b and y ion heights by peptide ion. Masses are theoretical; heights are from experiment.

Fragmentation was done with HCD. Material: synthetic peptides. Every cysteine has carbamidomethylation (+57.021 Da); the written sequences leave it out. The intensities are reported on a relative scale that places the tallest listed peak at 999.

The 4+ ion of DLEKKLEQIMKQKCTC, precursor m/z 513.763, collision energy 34
179.048;999 [y1]
229.118;342 [b2]
280.096;179 [y2]
348.644;15 [y5 2+]
358.161;52 [b3]
364.221;23 [b6 2+]
412.691;72 [y6 2+]
428.742;22 [b7 2+]
440.127;96 [y3]
478.212;110 [y7 2+]
486.256;21 [b4]
492.772;46 [b8 2+]
495.610;22 [b12 3+]
522.932;38 [y12 3+]
534.754;78 [y8 2+]
538.308;37 [b13 3+]
549.314;87 [b9 2+]
565.630;202 [y13 3+]
568.222;177 [y4]
591.651;61 [b14 3+]
598.783;74 [y9 2+]
608.644;226 [y14 3+]
614.351;51 [b5]
614.834;21 [b10 2+]
625.334;81 [b15 3+]
646.339;97 [y15 3+]
663.304;68 [y10 2+]
678.881;20 [b11 2+]
696.280;120 [y5]
719.846;102 [y11 2+]
727.435;29 [b6]
742.911;15 [b12 2+]
783.894;147 [y12 2+]
824.375;115 [y6]
856.477;24 [b7]
912.462;11 [y14 2+]
955.416;71 [y7]
984.536;24 [b8]
1068.500;15 [y8]
1097.620;12 [b9]
1228.661;13 [b10]

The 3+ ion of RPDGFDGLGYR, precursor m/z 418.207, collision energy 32
175.119;261 [y1]
198.106;10 [y3 2+]
254.161;82 [b2]
254.648;19 [y4 2+]
287.143;12 [b5 2+]
338.182;87 [y2]
344.656;20 [b6 2+]
369.188;162 [b3]
395.204;999 [y3]
426.210;344 [b4]
508.288;97 [y4]
565.309;228 [y5]
573.278;180 [b5]
680.336;81 [y6]
688.305;140 [b6]
745.326;335 [b7]

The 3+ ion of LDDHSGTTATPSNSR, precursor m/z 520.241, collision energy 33
175.119;52 [y1]
262.151;70 [y2]
280.643;326 [y5 2+]
331.167;60 [y6 2+]
376.194;41 [y3]
463.226;213 [y4]
500.223;31 [b10 2+]
560.279;999 [y5]
568.236;28 [b5]
661.326;125 [y6]
723.316;40 [y14 2+]
726.305;60 [b7]
732.363;37 [y7]
827.353;71 [b8]
898.390;87 [b9]
999.438;32 [b10]

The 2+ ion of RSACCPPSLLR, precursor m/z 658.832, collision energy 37
175.119;999 [y1]
244.140;42 [b2]
288.203;98 [y2]
315.178;23 [b3]
318.123;111 [b5 2+]
341.716;45 [y6 2+]
366.649;81 [b6 2+]
401.287;55 [y3]
415.176;42 [b7 2+]
458.692;66 [b8 2+]
475.208;120 [b4]
488.319;77 [y4]
501.747;18 [y8 2+]
515.234;23 [b9 2+]
585.372;105 [y5]
635.239;598 [b5]
682.425;483 [y6]
732.292;34 [b6]
842.455;142 [y7]
916.376;255 [b8]
1002.486;251 [y8]
1029.460;215 [b9]
1073.523;228 [y9]
1142.545;188 [b10]
1160.555;295 [y10]

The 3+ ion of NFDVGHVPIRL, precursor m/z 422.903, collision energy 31
132.102;6 [y1]
249.674;93 [y4 2+]
262.119;21 [b2]
288.203;35 [y2]
299.208;9 [y5 2+]
367.737;86 [y6 2+]
377.146;8 [b3]
396.248;187 [y7 2+]
401.287;55 [y3]
445.782;109 [y8 2+]
498.340;999 [y4]
503.296;101 [y9 2+]
576.830;20 [y10 2+]
597.408;280 [y5]
670.294;8 [b6]
734.467;47 [y6]
791.489;101 [y7]
890.557;10 [y8]

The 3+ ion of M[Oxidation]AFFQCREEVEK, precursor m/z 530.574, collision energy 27
147.113;296 [y1]
219.080;161 [b2]
276.155;46 [y2]
366.148;87 [b3]
375.224;47 [y3]
395.209;32 [y6 2+]
475.224;129 [y7 2+]
504.266;24 [y4]
539.253;296 [y8 2+]
608.250;27 [b9 2+]
612.788;760 [y9 2+]
633.309;22 [y5]
686.322;999 [y10 2+]
721.840;427 [y11 2+]

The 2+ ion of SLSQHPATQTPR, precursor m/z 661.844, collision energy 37
175.119;26 [y1]
201.123;134 [b2]
272.172;55 [y2]
288.155;13 [b3]
373.219;13 [y3]
385.711;29 [y7 2+]
454.241;54 [y8 2+]
553.273;82 [b5]
561.786;15 [y10 2+]
602.326;41 [y5]
673.363;68 [y6]
770.416;999 [y7]
907.474;154 [y8]
1035.533;26 [y9]
1122.565;55 [y10]

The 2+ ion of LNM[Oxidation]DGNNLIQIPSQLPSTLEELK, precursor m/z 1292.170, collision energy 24
228.134;5 [b2]
260.197;22 [y2]
375.170;8 [b3]
389.239;20 [y3]
490.197;24 [b4]
518.282;43 [y4]
547.218;7 [b5]
631.366;24 [y5]
661.261;20 [b6]
732.414;20 [y6]
775.304;44 [b7]
819.446;9 [y7]
888.388;82 [b8]
916.499;316 [y8]
1001.472;111 [b9]
1029.583;84 [y9]
1047.576;7 [y19 2+]
1129.531;134 [b10]
1157.641;12 [y10]
1178.607;37 [y21 2+]
1242.615;369 [b11]
1341.726;999 [y12]
1454.810;150 [y13]
1554.758;19 [b14]
1582.869;127 [y14]
1667.842;47 [b15]
1695.953;55 [y15]
1809.037;11 [y16]